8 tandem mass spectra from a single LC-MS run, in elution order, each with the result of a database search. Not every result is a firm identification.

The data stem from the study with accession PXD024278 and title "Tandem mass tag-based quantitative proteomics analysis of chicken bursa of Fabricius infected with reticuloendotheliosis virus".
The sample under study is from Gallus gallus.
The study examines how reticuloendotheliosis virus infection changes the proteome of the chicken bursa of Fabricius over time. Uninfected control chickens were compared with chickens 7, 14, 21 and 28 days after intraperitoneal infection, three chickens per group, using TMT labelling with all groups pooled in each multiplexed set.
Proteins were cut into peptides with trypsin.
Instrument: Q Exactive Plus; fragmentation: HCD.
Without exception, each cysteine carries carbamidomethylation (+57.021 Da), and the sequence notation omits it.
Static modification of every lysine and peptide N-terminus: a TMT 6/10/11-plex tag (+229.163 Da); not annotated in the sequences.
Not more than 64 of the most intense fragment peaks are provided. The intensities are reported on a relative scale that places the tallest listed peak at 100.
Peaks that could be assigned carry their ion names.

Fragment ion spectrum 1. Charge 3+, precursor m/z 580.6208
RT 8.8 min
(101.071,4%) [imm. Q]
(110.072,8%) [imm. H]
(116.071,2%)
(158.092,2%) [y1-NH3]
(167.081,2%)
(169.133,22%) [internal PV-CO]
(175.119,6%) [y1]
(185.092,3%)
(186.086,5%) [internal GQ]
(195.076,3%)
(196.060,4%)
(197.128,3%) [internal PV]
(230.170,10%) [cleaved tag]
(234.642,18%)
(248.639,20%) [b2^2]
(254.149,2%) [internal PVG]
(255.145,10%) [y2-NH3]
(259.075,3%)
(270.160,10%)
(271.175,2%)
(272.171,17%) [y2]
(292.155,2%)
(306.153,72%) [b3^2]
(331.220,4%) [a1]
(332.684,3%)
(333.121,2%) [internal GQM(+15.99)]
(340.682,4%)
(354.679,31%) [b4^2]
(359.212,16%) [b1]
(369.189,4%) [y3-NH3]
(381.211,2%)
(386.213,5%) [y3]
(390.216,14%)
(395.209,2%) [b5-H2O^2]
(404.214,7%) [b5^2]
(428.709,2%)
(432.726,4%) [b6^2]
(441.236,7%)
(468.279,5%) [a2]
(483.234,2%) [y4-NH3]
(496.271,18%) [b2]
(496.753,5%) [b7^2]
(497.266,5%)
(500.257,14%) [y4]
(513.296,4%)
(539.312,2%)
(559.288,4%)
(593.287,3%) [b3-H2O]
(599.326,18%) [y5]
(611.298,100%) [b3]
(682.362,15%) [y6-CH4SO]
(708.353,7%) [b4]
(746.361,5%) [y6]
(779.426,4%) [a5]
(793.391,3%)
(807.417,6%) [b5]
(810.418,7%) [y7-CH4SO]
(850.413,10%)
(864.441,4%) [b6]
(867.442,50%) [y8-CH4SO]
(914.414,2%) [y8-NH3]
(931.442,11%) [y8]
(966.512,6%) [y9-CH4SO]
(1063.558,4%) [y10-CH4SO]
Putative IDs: {"EHDPVGQM(+15.99)VNNPR as its M+2 isotope": 0.90}

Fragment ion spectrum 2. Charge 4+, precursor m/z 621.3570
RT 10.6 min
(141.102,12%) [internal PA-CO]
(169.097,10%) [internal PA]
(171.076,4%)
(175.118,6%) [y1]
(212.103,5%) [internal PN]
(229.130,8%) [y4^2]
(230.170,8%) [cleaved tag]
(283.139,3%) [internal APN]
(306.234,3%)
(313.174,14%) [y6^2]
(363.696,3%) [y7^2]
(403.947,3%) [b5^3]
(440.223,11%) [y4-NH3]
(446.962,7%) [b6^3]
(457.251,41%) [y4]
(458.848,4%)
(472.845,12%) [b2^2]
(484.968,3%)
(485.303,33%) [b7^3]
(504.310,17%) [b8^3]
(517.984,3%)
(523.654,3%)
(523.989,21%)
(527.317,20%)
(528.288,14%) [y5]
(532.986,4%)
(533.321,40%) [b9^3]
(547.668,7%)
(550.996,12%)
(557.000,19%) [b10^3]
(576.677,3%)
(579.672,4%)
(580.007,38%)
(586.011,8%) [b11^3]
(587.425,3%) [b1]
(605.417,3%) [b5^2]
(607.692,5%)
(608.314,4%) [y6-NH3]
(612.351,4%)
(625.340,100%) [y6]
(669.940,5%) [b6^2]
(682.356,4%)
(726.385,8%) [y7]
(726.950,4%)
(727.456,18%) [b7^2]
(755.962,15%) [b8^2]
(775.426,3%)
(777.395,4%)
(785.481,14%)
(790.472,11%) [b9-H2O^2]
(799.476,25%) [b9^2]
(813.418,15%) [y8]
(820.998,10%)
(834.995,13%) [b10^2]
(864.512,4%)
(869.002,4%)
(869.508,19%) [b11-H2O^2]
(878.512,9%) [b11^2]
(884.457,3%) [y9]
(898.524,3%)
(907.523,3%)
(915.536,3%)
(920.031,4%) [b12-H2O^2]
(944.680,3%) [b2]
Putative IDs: {"KKPPAEN(+0.98)GSASTPAPNAR as its M+1 isotope": 0.90}

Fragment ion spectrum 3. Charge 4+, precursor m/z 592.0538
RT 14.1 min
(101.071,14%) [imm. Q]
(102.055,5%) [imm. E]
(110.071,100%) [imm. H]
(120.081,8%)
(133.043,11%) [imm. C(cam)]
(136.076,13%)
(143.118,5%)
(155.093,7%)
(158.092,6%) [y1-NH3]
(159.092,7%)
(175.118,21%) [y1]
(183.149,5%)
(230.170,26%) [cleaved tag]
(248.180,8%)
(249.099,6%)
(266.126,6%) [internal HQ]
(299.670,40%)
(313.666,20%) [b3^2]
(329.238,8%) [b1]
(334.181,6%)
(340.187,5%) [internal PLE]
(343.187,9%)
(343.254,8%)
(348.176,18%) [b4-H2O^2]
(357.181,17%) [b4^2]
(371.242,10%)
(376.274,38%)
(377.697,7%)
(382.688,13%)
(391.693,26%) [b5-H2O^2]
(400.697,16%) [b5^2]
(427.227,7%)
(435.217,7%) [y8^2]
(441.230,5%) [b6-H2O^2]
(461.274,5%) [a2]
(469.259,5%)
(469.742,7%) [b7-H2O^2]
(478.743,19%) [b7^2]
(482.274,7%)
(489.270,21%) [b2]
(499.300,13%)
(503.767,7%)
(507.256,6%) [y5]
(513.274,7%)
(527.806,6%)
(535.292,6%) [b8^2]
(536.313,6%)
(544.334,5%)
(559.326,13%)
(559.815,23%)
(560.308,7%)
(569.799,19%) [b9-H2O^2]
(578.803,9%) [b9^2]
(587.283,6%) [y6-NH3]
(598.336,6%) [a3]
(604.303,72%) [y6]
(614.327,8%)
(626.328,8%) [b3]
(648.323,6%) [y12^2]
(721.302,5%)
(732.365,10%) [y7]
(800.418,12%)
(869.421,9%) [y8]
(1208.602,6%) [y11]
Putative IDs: {"VCHSSVGISPLEHQPSSGTR as its M+1 isotope": 0.99}

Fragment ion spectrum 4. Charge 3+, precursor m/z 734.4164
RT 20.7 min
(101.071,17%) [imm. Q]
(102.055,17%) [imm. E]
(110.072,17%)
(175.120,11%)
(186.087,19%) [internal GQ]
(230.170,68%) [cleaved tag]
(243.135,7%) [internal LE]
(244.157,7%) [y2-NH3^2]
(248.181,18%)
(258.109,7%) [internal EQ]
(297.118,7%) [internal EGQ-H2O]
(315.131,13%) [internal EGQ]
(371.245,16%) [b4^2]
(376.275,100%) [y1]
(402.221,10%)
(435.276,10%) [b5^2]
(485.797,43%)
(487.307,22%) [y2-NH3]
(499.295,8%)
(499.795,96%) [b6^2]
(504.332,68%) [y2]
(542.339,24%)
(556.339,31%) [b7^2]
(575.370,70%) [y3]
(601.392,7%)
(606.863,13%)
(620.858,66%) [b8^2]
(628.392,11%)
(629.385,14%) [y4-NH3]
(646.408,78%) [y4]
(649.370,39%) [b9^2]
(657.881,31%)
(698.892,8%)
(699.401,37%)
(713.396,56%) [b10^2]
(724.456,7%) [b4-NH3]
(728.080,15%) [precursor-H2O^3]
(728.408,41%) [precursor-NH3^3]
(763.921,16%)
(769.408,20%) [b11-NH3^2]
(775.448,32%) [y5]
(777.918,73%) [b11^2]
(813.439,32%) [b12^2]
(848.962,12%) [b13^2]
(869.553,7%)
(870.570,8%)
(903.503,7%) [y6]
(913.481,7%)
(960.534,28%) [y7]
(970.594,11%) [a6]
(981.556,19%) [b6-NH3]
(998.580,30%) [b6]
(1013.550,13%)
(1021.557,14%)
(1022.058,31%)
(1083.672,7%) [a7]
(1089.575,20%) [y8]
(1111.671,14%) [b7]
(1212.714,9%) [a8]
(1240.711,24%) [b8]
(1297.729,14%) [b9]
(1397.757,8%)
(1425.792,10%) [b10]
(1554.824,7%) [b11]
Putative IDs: {"LRLEQEIEGQEAAQK as its M+1 isotope": 0.99}

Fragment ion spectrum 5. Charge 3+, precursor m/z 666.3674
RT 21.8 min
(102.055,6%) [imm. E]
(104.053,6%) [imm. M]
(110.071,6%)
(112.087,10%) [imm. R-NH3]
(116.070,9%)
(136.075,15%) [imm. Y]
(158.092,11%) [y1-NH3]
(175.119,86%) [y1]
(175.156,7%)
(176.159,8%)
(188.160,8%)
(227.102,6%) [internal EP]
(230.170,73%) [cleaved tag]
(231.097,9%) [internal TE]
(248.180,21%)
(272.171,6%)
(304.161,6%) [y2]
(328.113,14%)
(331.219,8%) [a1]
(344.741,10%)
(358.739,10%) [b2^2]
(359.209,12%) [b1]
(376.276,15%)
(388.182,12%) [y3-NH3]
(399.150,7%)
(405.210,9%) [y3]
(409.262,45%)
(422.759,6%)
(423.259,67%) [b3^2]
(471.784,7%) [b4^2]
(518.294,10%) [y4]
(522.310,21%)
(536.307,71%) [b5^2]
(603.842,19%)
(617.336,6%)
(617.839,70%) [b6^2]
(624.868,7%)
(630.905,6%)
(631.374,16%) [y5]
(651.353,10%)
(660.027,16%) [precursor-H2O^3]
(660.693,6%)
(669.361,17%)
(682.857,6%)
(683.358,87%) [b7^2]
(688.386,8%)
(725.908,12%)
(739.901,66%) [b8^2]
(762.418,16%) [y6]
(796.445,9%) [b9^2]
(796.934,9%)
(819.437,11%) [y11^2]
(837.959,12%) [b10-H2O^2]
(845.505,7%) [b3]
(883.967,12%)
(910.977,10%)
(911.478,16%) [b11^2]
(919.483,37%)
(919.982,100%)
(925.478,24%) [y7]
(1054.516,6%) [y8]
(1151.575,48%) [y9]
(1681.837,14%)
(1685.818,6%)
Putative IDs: {"EKEPEYMLITER as its M+1 isotope": 0.99}

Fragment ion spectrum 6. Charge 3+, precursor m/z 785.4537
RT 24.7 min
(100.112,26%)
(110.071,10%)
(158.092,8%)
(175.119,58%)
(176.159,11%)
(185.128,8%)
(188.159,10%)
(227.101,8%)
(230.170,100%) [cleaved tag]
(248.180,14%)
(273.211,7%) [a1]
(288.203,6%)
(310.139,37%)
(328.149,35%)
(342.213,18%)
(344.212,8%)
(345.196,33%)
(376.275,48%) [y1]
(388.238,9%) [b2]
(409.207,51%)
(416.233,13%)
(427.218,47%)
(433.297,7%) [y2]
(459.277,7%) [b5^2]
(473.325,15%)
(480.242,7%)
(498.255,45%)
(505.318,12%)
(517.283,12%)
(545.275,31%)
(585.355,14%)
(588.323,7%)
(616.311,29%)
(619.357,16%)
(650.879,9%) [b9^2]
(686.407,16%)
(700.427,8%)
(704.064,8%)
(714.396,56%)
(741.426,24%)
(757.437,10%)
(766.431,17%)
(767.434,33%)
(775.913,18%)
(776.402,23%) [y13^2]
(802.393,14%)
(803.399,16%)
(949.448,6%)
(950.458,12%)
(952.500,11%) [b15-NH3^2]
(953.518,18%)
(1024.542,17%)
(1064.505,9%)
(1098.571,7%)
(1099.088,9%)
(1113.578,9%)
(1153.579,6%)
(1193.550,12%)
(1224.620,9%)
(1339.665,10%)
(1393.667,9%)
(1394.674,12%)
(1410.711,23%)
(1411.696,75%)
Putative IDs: {"ASGKDAIAQFESSAVGK as its M+1 isotope": 0.25, "none of these": 0.75}

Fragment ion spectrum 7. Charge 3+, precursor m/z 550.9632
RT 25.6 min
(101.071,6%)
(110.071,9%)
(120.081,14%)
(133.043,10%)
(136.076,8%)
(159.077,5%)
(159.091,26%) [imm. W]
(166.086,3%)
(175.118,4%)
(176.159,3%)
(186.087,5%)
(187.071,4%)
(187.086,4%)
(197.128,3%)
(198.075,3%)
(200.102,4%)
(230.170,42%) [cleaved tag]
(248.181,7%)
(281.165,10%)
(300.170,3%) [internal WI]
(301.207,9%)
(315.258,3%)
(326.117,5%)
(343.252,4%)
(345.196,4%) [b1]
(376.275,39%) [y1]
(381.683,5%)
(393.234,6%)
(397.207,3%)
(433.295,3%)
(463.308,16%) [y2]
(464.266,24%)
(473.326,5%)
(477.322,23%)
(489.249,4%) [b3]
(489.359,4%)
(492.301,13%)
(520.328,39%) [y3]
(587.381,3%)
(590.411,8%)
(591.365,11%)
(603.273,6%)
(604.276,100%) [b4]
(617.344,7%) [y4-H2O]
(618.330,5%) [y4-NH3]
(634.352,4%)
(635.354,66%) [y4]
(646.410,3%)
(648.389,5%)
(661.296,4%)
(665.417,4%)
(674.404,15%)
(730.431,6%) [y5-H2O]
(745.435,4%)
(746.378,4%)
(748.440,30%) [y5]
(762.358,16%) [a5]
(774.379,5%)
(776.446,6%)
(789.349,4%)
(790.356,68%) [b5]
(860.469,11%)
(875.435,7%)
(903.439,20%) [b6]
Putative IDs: {"DGSDWILN(+0.98)GSK": 0.90}

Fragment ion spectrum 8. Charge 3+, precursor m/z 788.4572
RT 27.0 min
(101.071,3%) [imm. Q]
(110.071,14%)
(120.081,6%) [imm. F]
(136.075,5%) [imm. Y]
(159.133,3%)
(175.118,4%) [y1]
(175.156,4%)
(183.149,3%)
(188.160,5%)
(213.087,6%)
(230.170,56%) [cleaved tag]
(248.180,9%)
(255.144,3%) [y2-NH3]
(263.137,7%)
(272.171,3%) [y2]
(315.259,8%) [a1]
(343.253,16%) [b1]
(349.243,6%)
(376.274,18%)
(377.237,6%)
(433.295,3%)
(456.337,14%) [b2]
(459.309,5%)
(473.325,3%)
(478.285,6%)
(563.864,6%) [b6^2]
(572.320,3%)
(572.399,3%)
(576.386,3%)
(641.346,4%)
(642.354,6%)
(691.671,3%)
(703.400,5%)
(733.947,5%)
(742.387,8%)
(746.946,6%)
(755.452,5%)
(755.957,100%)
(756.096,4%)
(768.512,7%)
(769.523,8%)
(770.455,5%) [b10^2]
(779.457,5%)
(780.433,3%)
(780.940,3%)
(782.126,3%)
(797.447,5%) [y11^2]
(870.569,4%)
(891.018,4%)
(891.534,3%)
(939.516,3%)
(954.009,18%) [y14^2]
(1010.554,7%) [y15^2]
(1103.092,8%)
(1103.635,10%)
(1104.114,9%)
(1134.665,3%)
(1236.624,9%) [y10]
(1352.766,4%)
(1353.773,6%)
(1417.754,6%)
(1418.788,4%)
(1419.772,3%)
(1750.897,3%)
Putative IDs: {"IIPSEKPSQTLQYFPR as its M+1 isotope": 0.99}